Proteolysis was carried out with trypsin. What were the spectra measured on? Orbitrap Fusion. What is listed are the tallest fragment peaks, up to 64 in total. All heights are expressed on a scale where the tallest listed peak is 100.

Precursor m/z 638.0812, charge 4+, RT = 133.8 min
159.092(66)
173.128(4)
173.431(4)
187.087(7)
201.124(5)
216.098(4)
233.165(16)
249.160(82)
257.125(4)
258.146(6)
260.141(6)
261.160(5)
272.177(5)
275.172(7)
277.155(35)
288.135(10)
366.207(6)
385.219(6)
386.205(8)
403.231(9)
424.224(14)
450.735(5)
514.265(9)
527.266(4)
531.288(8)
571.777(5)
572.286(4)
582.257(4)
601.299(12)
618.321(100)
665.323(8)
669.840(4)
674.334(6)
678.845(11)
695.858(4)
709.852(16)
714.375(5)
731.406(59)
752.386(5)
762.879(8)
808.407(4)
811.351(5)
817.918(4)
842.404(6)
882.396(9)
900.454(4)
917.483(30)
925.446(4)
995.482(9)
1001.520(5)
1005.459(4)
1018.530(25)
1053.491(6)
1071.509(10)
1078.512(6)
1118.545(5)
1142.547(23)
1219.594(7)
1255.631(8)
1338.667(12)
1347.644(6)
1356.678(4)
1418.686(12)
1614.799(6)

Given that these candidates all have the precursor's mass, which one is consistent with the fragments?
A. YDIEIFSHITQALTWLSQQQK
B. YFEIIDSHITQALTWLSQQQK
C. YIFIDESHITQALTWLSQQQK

Choose C, YIFIDESHITQALTWLSQQQK. The number of matched b and y ions is 15 for A, 15 for B and 17 for C.

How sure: 0.99
Peak annotations:
ion	m/z
immonium W	159.09
internal LS-CO	173.13
internal LS	201.12
internal SQ	216.10
internal IF-CO	233.17
a2	249.16
internal QQ	257.13
y2-NH3	258.15
internal TW-CO	260.14
internal IF	261.16
y2	275.17
b2	277.16
internal TW	288.14
y6(2+)	366.21
y3-H2O	385.22
y3-NH3	386.21
y3	403.23
b3	424.22
y7-NH3(2+)	450.74
y4-NH3	514.27
y4	531.29
y5-NH3	601.30
y5	618.32
b11-H2O(2+)	665.32
b11(2+)	674.33
b12(2+)	709.85
y6-NH3	714.38
y6	731.41
b14-NH3(2+)	808.41
y7-NH3	900.45
y7	917.48
b8	1005.46
y8	1018.53
b9	1118.55
b10	1219.59
b11	1347.64
b12	1418.69
b14-H2O	1614.80